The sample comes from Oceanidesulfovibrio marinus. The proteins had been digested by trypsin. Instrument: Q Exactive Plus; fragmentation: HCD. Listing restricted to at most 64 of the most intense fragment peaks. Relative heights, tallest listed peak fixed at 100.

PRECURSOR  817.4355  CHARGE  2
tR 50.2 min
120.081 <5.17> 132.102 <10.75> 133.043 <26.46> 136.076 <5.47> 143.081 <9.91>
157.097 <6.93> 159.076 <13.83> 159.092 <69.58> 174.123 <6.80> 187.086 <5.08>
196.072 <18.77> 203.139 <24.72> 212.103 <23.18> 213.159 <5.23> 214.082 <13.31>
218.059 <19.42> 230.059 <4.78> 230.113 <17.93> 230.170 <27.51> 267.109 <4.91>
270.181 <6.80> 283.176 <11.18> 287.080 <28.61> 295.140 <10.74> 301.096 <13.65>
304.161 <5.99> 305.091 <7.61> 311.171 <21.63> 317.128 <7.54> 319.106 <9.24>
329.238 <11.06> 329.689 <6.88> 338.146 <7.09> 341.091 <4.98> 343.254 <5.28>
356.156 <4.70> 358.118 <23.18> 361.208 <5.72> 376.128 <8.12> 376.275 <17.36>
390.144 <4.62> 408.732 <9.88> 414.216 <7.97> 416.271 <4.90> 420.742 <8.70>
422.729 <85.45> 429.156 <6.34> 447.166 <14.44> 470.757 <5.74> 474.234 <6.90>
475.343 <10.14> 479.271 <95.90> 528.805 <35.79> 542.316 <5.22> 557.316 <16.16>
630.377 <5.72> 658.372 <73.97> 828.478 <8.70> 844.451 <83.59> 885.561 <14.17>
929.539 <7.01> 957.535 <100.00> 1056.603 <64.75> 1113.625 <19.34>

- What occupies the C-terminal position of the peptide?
  L/I, leucine or isoleucine.

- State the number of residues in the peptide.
  It has 13 residues.

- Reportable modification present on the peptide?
  Yes, it is modified: a TMT 6/10/11-plex tag on the N-terminus and carbamidomethylation on C9.

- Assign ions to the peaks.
  y1 +L 132.102
y2 +A 203.139
y4 +SA 361.208
b1 +(+229.16)-V 329.238
b2 +S 416.271
b4 +NQ 658.372
b5 +W 844.451
b6 +L 957.535
b7 +V 1056.603
b8 +G 1113.625
a4 630.377
a6 929.539
int. SAA-18 212.103
int. SAA 230.113
int. LVG 270.181
int. GC(+57.02)S-18 287.080
int. C(+57.02)SA-18 301.096
int. GC(+57.02)S 305.091
int. VGC(+57.02) 317.128
int. C(+57.02)SA 319.106
int. GC(+57.02)SA 376.128
int. C(+57.02)SAA 390.144
imm C(cam) 133.043
imm W 159.092
tag ion 230.170

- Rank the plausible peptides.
  #1 (+229.16)-VSNQWLVGC(+57.02)SAAL, confident

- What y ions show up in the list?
  y1, y2 and y4.

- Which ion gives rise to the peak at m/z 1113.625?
  The peak at m/z 1113.625 comes from b8, that is, the first 8 residues (VSNQWLVG), charge 1+.

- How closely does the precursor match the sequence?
  The theoretical m/z is 817.4321, which gives an error of +4.1 ppm.